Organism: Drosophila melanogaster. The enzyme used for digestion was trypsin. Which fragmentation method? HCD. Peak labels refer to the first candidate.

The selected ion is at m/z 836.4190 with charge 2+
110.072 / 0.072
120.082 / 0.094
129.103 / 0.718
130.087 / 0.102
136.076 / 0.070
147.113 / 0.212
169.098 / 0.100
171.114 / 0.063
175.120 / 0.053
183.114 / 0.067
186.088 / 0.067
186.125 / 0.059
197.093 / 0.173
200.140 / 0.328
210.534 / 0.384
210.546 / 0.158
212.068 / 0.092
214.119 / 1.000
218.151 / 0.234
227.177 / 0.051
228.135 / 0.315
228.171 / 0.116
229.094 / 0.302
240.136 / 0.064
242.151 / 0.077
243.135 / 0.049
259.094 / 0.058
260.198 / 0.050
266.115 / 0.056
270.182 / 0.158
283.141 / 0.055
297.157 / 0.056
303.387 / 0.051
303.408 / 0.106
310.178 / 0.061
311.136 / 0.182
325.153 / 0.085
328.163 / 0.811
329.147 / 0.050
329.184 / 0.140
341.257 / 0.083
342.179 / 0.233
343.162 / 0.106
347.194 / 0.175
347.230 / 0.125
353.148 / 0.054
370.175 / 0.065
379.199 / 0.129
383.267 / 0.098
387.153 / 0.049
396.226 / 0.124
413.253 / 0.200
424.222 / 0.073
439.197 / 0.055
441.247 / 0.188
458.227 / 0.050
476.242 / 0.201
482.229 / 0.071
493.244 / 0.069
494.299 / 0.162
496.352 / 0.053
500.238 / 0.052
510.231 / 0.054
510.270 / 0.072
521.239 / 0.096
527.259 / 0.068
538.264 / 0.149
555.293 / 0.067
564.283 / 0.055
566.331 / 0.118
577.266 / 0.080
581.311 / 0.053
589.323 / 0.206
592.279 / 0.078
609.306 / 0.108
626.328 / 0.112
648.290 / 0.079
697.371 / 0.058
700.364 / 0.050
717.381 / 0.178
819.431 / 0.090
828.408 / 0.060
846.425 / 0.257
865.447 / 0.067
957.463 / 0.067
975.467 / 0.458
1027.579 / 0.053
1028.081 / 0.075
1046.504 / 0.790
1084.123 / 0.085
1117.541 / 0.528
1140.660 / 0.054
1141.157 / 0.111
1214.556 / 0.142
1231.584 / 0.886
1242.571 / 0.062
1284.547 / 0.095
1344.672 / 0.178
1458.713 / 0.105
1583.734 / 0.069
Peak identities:
147.11 y1+ +K
218.15 y2+ +A
347.19 y3+ +E
476.24 y4+ +E
589.32 y5+ +L
717.38 y6+ +Q
846.43 y7+ +E
975.47 y8+ +E
1046.50 y9+ +A
1117.54 y10+ +A
1231.58 y11+ +N
1344.67 y12+ +L
1458.71 y13+ +N
214.12 b2+ +VN
328.16 b3+ +N
441.25 b4+ +L
555.29 b5+ +N
626.33 b6+ +A
697.37 b7+ +A
129.10 y1-H2O+
130.09 y1-NH3+
200.14 y2-H2O+
329.18 y3-H2O+
458.23 y4-H2O+
828.41 y7-H2O+
957.46 y8-H2O+
1214.56 y11-NH3+
197.09 b2-NH3+
311.14 b3-NH3+
424.22 b4-NH3+
538.26 b5-NH3+
609.31 b6-NH3+
186.13 a2+
413.25 a4+
186.09 internal NA
228.14 internal NL
229.09 internal NN
242.15 internal QL
243.14 internal LE
259.09 internal EE
342.18 internal NNL
387.15 internal EEQ
500.24 internal EEQL
Call: VNNLNAAEEQLEEAK (confidence 99%)
Modifications: none | Calculated monoisotopic mass: 1670.8111 Da | Precursor mass error: +7.4 ppm | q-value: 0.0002 | Species: Drosophila melanogaster | Neutral mass: 1670.823 Da | Stretches of unproven order: V1-N2